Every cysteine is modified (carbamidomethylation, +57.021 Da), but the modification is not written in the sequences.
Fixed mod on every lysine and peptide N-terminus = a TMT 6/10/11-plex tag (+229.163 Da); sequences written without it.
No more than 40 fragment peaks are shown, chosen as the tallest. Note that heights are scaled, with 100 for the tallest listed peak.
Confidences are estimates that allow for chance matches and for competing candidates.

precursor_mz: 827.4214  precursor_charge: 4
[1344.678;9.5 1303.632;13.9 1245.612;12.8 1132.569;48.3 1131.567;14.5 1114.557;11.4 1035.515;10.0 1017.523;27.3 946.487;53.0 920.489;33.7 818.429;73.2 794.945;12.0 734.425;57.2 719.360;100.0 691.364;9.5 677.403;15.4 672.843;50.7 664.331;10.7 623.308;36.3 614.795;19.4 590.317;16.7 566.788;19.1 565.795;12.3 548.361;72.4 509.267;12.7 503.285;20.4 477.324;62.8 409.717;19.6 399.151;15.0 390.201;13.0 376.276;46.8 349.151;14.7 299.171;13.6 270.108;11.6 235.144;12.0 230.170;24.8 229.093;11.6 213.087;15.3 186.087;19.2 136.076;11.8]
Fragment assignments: imm(Y) (136.076); internal-AN (186.087); internal-PD (213.087); internal-NN (229.093); whole tag (230.170); internal-PDG (270.108); internal-VQA (299.171); internal-GQY (349.151); y1 (376.276); b1 (390.201); internal-PDGE (399.151); y2 (477.324); b2 (503.285); y3 (548.361); y9++ (566.788); b3 (590.317); y4 (677.403); a4 (691.364); b4 (719.360); y5 (734.425); b5 (818.429); y7 (920.489); b6 (946.487); b7 (1017.523); y8 (1035.515); b8 (1131.567); y9 (1132.569); b9 (1245.612); y11 (1303.632); b10 (1344.678)
Likeliest peptide: CISEVQANNVVLGQYVGNPDGEGEATK, almost certain, 99%
Calculated monoisotopic mass: 3305.6604 Da
Share of listed intensity explained: 81%
Bonds covered: 19 of 26
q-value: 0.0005
Order not fixed by the main ion series: V11-V16, G17-N18, G21-E22

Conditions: Taxon: Homo sapiens. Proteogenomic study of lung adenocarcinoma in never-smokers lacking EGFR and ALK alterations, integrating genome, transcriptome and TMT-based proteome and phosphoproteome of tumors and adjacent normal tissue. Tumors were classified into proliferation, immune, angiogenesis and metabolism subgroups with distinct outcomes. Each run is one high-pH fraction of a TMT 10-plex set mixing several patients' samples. Sample details: material: lung tissue; clinical group: never-smoker lung adenocarcinoma without EGFR or ALK alteration; extract: tryptic peptides, high-pH reversed-phase fraction, global proteome; fraction: 7. Cleavage enzyme: trypsin. Fragmentation: HCD; instrument: Q Exactive.